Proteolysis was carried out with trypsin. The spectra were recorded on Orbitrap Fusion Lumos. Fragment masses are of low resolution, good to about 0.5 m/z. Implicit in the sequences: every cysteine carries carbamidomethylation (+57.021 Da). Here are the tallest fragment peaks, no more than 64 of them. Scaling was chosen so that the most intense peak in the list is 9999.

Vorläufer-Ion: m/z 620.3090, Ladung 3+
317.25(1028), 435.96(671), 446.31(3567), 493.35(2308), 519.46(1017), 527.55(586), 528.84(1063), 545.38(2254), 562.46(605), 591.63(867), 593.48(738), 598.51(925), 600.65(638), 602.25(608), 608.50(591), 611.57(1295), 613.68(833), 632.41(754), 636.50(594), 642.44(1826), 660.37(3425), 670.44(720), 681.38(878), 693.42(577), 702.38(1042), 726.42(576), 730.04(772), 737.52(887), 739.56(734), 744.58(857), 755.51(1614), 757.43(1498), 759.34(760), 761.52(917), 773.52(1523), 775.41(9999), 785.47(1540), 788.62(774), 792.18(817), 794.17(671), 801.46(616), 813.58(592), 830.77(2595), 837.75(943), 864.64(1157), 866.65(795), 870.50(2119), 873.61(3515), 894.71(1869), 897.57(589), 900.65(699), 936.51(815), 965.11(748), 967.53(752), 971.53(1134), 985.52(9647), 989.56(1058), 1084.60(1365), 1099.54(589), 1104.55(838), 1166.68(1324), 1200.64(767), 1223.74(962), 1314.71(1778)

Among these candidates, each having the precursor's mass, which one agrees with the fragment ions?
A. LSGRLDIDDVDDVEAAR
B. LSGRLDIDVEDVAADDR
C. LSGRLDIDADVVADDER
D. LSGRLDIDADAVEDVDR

A, which is LSGRLDIDDVDDVEAAR.

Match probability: 99%
What each peak is:
y3	317.25
b8^2	435.96
y4	446.31
b9^2	493.35
y5	545.38
b6	642.44
y6	660.37
b7-H2O	737.52
b7	755.51
y7-H2O	757.43
y7	775.41
y14^2	801.46
y16-H2O^2	864.64
b8	870.50
y16^2	873.61
b9-H2O	967.53
y9-H2O	971.53
b9	985.52
y9	989.56
b10	1084.60
y10	1104.55
y11-NH3	1200.64
b12	1314.71